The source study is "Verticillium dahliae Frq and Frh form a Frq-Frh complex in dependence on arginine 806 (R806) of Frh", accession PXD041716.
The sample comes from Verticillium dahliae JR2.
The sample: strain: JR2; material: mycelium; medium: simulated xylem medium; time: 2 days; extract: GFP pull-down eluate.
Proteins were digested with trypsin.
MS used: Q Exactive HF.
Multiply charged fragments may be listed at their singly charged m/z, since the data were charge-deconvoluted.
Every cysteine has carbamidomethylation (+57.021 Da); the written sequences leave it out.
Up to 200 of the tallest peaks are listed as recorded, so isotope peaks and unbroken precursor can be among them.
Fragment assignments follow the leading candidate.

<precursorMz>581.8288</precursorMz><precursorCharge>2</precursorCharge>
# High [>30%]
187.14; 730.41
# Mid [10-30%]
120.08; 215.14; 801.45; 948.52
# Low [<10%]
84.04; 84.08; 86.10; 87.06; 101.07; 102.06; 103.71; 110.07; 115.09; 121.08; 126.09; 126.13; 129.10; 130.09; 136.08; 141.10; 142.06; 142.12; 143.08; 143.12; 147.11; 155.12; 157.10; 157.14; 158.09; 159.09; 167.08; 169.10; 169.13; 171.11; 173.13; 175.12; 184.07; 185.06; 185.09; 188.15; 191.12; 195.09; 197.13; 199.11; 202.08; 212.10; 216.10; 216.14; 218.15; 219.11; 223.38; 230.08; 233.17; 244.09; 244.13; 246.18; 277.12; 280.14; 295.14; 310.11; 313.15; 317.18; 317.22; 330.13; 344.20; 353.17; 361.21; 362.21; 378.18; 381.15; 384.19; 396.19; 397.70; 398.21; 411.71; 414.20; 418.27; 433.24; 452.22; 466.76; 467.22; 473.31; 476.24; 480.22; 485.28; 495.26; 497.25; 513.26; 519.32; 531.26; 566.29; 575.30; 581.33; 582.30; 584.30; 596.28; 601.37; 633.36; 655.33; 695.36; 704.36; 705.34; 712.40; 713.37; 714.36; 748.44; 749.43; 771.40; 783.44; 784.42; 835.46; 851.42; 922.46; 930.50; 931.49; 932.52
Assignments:
ion	m/z
y1 +K	147.11
y2 +A	218.15
y3 +V	317.22
y4 +T	418.27
y5 +T	519.32
y6 +N	633.36
y6^2	317.18
y7 +P	730.41
y8 +A	801.45
y9 +F	948.52
b2 +TI	215.14
b3 +F	362.21
y1-18	129.10
y1-17	130.09
y7-18	712.40
y8-18	783.44
y8-17	784.42
y9-18	930.50
y9-17	931.49
b2-18	197.13
b3-18	344.20
a2	187.14
internal AP-28	141.10
internal VA-28	143.12
internal AP	169.10
internal VA	171.11
internal FA-28	191.12
internal PN	212.10
internal NT	216.10
internal FA	219.11
internal PNT-18	295.14
internal PNT	313.15
internal APNT	384.19
internal PNTT	414.20
internal PNTTV	513.26
internal PNTTVA	584.30
imm. K-17	84.08
imm. L/I	86.10
imm. N	87.06
imm. F	120.08
imm. F iso1	121.08
a2 iso1	188.15
b2 iso1	216.14
What it could be:
#1 TIFAPNTTVAK: confident
Mods: none
Elemental formula: C53H87N13O16
Calculated monoisotopic mass: 1161.6394 Da
Mass error: +3.2 ppm
Explained intensity: 77%
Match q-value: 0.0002
Measured neutral mass: 1161.643 Da
Specificity: one end was not made by the enzyme
Order not fixed by the main ion series: T1-I2